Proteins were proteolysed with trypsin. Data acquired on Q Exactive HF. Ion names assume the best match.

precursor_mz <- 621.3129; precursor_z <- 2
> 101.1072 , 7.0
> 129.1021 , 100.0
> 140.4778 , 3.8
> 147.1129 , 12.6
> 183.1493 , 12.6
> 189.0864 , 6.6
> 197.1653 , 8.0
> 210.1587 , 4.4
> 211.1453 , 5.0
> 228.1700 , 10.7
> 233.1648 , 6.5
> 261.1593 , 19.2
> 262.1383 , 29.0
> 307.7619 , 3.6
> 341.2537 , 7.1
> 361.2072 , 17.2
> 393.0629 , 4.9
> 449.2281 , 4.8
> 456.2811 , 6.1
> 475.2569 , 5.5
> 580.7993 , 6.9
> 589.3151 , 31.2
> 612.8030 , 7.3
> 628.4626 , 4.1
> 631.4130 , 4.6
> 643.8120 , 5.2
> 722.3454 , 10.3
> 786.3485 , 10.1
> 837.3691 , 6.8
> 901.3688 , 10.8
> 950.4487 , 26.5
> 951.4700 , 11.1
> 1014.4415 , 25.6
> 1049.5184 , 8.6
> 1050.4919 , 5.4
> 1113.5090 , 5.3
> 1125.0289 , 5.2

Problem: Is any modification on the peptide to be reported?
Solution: Yes, this peptide has oxidation on M10.

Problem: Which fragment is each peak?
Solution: a1 (101.1072), y1-H2O (129.1021), y1 (147.1129), b2-H2O (210.1587), b2-NH3 (211.1453), b2 (228.1700), b3 (341.2537), b4 (456.2811), prec-CH4SO²⁺ (589.3151), prec-NH3²⁺ (612.8030), y7-CH4SO (722.3454), y7 (786.3485), y8-CH4SO (837.3691), y8 (901.3688), y9-CH4SO (950.4487), y9 (1014.4415), y10-CH4SO (1049.5184), y10 (1113.5090)

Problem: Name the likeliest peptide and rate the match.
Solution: KVLDSFSNGM(ox)K (99%)

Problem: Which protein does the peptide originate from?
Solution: Hemoglobin subunit beta (HBB, P02070), residues 65 to 75.

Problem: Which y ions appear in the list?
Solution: y1, y7, y8, y9 and y10.

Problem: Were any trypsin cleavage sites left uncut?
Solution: 1: after K1.

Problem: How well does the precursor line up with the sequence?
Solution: The computed m/z is 621.3134; the error is therefore -0.7 ppm.